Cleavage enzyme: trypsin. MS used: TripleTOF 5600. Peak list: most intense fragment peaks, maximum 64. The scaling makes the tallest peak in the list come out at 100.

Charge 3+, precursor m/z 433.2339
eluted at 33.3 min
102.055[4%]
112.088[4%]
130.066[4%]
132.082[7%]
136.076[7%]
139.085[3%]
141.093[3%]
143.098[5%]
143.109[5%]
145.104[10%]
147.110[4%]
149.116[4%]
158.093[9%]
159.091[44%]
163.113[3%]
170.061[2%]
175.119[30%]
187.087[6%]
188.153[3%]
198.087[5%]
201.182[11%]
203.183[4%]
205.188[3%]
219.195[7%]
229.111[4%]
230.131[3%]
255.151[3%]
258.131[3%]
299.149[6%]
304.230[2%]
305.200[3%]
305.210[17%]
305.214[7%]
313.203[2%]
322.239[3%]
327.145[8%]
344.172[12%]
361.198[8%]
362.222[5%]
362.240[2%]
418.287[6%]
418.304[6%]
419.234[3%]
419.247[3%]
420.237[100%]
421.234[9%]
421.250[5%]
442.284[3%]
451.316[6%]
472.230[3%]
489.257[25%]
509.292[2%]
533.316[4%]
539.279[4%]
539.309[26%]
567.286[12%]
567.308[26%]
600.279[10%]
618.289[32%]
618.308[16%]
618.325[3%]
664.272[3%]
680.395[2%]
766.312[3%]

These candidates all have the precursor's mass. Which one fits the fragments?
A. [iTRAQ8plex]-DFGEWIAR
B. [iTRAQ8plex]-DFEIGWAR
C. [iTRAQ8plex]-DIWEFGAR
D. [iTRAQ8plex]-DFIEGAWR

Choice D ([iTRAQ8plex]-DFIEGAWR). Ion types: b and y; matched: 3 for A, 4 for B, 3 for C and 7 for D.

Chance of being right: 0.90
Fragment assignments: 102.055 [imm E] | 112.088 [imm R-NH3] | 158.093 [y_1-NH3+] | 159.091 [imm W] | 175.119 [y_1+] | 305.214 [tag ion] | 344.172 [y_2-NH3+] | 361.198 [y_2+] | 420.237 [b_1+] | 472.230 [y_4-NH3+] | 489.257 [y_4+] | 539.309 [a_2+] | 567.308 [b_2+] | 600.279 [y_5-H2O+] | 618.308 [y_5+] | 680.395 [b_3+]